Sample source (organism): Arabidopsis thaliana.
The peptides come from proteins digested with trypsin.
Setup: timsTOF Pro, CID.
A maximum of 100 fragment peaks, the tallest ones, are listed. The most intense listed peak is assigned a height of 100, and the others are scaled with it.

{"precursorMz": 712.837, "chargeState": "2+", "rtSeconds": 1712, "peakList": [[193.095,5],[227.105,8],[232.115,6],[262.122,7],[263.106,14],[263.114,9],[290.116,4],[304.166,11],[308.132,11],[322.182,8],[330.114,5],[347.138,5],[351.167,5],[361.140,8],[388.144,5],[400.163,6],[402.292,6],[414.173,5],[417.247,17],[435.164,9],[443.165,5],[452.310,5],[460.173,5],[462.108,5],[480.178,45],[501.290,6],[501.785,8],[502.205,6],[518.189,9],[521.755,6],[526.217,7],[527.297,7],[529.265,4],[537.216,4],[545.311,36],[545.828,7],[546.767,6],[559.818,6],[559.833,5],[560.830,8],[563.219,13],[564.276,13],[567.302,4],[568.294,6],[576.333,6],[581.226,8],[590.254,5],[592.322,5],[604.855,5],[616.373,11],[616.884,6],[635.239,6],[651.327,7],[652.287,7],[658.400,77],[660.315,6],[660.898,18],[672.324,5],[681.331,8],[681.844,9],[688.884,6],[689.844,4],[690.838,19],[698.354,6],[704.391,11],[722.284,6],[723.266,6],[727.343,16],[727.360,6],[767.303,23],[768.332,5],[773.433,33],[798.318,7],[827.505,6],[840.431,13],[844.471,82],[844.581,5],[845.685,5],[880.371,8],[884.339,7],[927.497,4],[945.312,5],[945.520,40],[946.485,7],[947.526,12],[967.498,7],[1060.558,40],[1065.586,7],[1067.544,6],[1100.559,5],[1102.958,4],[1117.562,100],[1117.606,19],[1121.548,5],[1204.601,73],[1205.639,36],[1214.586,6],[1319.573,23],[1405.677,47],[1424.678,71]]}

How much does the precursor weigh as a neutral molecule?
Multiplying (m/z − 1.00728) by 2 gives a neutral mass of 1423.659 Da.

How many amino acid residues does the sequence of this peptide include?
Residues: 12.

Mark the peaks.
b2-H2O: 290.116
y2: 304.166
b2: 308.132
b3-H2O: 347.138
int(SGDT): 361.140
y3: 417.247
b4: 480.178
y4-H2O: 527.297
y4: 545.311
b5-H2O: 563.219
b5: 581.226
y5: 658.400
b7: 767.303
y6: 773.433
y7: 844.471
b8: 880.371
y8-H2O: 927.497
y8: 945.520
y10: 1117.562
y11: 1204.601
precursor: 1424.678

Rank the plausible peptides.
[Carbamidomethyl]-YSGDTADLQLER 0.90

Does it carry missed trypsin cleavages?
It has none.

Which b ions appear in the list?
b2, b4, b5, b7 and b8.

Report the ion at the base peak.
The annotation at m/z 1117.562 is y10, which stands for the last 10 residues (GDTADLQLER), charge 1+.